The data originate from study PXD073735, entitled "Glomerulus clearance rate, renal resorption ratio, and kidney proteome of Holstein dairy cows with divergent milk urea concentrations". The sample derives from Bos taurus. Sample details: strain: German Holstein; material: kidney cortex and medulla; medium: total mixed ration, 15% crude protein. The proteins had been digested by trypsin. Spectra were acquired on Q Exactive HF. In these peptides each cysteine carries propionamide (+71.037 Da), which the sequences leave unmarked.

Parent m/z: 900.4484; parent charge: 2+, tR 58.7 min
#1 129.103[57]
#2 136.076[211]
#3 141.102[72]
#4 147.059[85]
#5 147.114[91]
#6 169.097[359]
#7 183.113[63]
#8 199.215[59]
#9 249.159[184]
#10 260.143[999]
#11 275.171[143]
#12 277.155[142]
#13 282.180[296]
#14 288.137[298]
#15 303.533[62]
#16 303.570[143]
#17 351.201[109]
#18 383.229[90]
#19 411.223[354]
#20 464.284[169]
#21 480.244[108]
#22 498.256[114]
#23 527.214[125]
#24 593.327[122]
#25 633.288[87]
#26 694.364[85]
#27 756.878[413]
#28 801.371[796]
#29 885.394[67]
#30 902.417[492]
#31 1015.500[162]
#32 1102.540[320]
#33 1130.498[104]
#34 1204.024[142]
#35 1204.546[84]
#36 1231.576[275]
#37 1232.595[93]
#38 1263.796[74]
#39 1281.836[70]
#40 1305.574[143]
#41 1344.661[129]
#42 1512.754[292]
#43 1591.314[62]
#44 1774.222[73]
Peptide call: CIPALESITPANEDQK (prob. 99%)
Modified residues: only the fixed ones
Formula: C76H126N20O28S
Precursor mass error: +2.8 ppm
Matched intensity: 71%
Bond coverage: 10 of 15
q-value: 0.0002
Residues whose order the peaks leave open: C1-I2, P3-A4, P10-A11, N12-D14
Peak assignments: 260.143 a2, 801.371 y7, 902.417 y8, 756.878 y14 2+, 169.097 internal-PA, 411.223 internal-PALE, 1102.540 y10, 288.137 b2, 282.180 internal-IPA, 1512.754 y14, 1231.576 y11, 1015.500 y9, 275.171 y2, 1344.661 y12, 498.256 internal-PALES, 147.114 y1, 383.229 internal-ITPA, 633.288 y5, 147.059 a1, 141.102 internal-PA-CO, 885.394 y8-NH3, 129.103 y1-H2O